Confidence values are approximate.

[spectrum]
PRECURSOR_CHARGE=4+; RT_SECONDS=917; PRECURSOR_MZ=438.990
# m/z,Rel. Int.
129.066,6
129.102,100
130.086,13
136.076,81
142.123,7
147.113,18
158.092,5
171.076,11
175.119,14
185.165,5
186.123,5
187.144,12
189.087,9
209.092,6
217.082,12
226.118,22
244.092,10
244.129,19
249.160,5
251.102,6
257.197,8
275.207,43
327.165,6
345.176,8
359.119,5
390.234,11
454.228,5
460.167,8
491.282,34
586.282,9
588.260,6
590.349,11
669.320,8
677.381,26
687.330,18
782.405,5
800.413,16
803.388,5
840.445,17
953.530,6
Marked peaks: y1 +K (147.113); y2 +K (275.207); y3 +D (390.234); y4 +T (491.282); y5 +V (590.349); y6 +S (677.381); y7 +Y (840.445); y8 +I (953.530); b7 (800.413); y1-H2O (129.102); y1-NH3 (130.086); y2-H2O (257.197); b7-H2O (782.405); a2 (187.144); int(TD-CO) (189.087); int(TD) (217.082); int(DQ) (244.092); int(DK) (244.129); int(YS) (251.102); int(TDK-H2O) (327.165); int(TDK) (345.176); int(DQD) (359.119); int(TDQD) (460.167); imm. Y (136.076)
Ranking:
1. ITDQDKVIYSVTDKK (near certain, 99%)
Chemical formula: C77H129N19O27
Share of listed intensity explained: 78%
Bond coverage: 8 of 14
Organism: Plasmodium falciparum
Measured neutral mass: 1751.931 Da
Order taken from the database: I1-V7

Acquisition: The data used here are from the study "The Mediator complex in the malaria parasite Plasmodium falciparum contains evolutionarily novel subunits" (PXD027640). The sample material stems from Plasmodium falciparum 3D7. Sample conditions: strain: 3D7; genotype: PfMed31 HA-tagged; treatment: bait: PfMed31-HA. The proteins were cleaved with trypsin. Data were collected on Q Exactive.